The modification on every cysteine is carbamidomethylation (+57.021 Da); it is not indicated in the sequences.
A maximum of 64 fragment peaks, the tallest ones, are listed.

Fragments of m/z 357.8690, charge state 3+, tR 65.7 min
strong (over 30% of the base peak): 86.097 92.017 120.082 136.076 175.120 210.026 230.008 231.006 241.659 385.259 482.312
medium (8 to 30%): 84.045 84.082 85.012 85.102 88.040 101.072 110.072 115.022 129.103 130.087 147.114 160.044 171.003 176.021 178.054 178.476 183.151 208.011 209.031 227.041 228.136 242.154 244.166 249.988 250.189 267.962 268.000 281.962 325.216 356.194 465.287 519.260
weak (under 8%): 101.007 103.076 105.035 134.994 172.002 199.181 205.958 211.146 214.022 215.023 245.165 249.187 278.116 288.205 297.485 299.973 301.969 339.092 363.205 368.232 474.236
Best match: GGLQYAPPIR
Confidence: 0.99
Alternatives: none
Bonds covered: 7 of 9; Neutral mass: 1070.585 Da; Order not shown by the fragments: G1-L3
Ions assigned:
y1 175.120
y2 288.205
y3 385.259
y4 482.312
y4^2 241.659
b3 228.136
b4 356.194
b5 519.260
y3-17 368.232
y4-17 465.287
Imm-Q-17 84.045
Imm-L/I 86.097
Imm-Q 101.072
Imm-Y 136.076

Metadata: For digestion, trypsin was used. The mass spectrometer was Q Exactive.